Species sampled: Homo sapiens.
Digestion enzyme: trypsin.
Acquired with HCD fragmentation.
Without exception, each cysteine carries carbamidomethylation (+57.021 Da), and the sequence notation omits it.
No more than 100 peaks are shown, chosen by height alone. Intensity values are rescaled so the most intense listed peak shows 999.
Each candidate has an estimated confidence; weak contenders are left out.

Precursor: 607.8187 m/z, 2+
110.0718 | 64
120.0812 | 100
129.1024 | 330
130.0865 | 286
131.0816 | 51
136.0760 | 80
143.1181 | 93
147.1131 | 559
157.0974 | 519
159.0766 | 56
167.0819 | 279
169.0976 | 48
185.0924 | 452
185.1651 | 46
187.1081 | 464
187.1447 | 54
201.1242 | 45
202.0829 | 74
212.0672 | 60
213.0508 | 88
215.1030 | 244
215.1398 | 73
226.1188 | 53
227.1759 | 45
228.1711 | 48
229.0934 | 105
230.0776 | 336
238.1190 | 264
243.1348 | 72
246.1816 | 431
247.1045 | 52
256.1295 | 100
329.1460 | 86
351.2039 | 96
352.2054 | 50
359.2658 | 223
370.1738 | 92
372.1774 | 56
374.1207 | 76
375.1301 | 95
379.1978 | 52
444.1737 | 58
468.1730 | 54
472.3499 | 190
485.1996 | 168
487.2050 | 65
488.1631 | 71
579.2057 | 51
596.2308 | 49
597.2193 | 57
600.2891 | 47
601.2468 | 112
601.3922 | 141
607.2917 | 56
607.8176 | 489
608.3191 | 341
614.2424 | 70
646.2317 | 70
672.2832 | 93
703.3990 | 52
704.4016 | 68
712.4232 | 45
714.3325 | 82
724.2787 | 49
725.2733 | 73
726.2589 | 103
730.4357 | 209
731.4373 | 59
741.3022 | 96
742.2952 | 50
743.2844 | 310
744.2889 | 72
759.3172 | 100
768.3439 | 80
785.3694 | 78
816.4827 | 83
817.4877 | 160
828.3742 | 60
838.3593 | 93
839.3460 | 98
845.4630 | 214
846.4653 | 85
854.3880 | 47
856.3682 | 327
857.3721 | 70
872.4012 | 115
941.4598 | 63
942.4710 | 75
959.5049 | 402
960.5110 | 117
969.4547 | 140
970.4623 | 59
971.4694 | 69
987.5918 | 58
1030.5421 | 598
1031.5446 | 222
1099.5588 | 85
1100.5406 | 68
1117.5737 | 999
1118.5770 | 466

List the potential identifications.
PSANDQ[+0.9840]ELLVK - 99%

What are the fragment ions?
y10 1117.57 | y9 1030.54 | y1 147.11 | a2 157.10 | precursor^2 607.82 | y10 13C 1118.58 | b2 185.09 | y2 246.18 | y8 959.50 | precursor^2 13C 608.32 | int ND 230.08 | y1-18 129.10 | b8 856.37 | b7 743.28 | y1-17 130.09 | b2-18 167.08 | b3-18 238.12 | y3 359.27 | y9 13C 1031.54 | y7 845.46 | y6 730.44 | y4 472.35 | b5 485.20 | y5 601.39 | b9 969.45 | y8 13C 960.51 | b7-17 726.26 | b3 256.13 | b8-17 839.35 | b8-18 838.36 | b4 370.17 | y7 13C 846.47 | y10-18 1099.56 | int DQ[+0.9840]E 374.12 | y8-17 942.47 | int ND-28 202.08 | b7-18 725.27 | int EL-28 215.14 | int EL 243.13 | b7 13C 744.29 | int NDQ[+0.9840]E 488.16 | b6 614.24 | b8 13C 857.37 | b9 13C2 971.47 | y10-17 1100.54 | int DQ[+0.9840]EL 487.21 | a9 941.46 | a8 828.37 | y6 13C 731.44 | b9 13C 970.46 | b6-17 597.22 | int Q[+0.9840]EL 372.18 | int SA 159.08 | b5-17 468.17 | int SA-28 131.08 | b6-18 596.23 | y2-18 228.17 | int LL 227.18 | y6-18 712.42

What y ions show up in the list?
y1, y2, y3, y4, y5, y6, y7, y8, y9 and y10.